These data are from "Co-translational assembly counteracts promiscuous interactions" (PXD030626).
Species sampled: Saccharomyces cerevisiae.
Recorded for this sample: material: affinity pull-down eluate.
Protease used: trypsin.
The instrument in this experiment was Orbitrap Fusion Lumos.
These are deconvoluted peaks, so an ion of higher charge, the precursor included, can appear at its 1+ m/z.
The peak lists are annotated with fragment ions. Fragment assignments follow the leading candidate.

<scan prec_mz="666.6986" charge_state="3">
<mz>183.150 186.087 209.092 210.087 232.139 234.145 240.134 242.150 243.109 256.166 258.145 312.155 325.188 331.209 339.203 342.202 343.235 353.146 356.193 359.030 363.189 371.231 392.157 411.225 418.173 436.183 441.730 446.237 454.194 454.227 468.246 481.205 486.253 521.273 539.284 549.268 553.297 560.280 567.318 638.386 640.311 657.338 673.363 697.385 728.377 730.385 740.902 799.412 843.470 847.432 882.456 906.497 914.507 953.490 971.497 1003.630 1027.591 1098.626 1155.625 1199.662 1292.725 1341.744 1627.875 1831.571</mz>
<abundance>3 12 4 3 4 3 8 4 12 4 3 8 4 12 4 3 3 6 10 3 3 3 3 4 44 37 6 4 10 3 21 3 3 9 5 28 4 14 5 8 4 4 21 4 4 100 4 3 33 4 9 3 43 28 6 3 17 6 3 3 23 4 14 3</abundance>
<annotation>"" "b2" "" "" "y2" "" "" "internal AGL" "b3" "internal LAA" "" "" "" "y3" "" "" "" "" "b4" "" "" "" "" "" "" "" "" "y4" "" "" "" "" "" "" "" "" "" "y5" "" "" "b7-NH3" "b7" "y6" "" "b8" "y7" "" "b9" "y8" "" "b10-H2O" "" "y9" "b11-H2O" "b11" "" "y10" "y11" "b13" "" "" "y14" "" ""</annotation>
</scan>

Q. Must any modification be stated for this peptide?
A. No reportable modification.

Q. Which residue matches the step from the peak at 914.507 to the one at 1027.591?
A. The spacing comes out at 113.084. That corresponds to leucine or isoleucine (L/I), residue mass 113.084.

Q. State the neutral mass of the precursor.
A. Subtract 1.00728 from the m/z and multiply the result by 3: 1997.074 Da.

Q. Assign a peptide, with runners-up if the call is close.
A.
  NAGLMGLAATAIALGINDVGR, probability 0.99